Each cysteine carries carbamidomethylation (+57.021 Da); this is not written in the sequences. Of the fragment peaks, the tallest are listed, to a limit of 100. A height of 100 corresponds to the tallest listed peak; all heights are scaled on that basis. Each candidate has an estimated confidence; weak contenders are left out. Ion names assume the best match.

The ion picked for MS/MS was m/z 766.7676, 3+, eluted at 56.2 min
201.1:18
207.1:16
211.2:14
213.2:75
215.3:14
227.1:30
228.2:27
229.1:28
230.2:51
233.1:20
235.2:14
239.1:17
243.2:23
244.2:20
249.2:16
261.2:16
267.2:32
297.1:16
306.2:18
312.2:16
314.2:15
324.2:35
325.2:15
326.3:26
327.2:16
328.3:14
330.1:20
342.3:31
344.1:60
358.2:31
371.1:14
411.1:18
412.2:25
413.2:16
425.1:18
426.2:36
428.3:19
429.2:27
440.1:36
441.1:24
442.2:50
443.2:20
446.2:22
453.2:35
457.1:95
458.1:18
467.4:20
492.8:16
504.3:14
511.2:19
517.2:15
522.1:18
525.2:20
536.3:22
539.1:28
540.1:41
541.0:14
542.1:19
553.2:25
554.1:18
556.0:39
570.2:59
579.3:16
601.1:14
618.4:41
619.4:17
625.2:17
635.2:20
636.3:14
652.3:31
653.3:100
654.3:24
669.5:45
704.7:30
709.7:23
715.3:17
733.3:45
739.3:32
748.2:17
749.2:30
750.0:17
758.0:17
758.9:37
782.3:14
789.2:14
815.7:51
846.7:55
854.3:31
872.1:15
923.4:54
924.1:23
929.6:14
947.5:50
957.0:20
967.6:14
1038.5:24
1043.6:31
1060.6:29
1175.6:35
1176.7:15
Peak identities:
446.2 → y_3
517.2 → y_4
618.4 → y_5
733.3 → y_6
846.7 → y_7
947.5 → y_8
1060.6 → y_9
1175.6 → y_10
653.3 → y_11++
709.7 → y_12++
758.9 → y_13++
815.7 → y_14++
872.1 → y_15++
1043.6 → y_18++
213.2 → b_2
442.2 → b_4
556.0 → b_5
669.5 → b_6
782.3 → b_7
428.3 → y_3-H2O
429.2 → y_3-NH3
425.1 → b_4-NH3
443.2 → b_4 isotope
619.4 → y_5 isotope
1176.7 → y_10 isotope
Putative peptide: VIDNNIIVLEDLTLDTAK[Butyryl]TK (85%) / anything else (15%)
Mods: butyrylation on K18 | Chemical formula: C102H176N24O35 | Mass error: +3.5 ppm | Backbone bonds with an ion: 15 of 19 | Precursor neutral mass: 2297.281 Da | Residues the ladder does not order: V1-I2, D3-N4, K18-K20

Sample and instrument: The specimen is from Bacillus subtilis subsp. subtilis NCIB 3610 = ATCC 6051 = DSM 10. Experimental condition: strain: NCIB 3610; material: pellicle biofilm cells; time: 28 h. Proteins were subjected to digestion with trypsin. The method of fragmentation was HCD. Expect fragment mass errors of up to 0.5 m/z.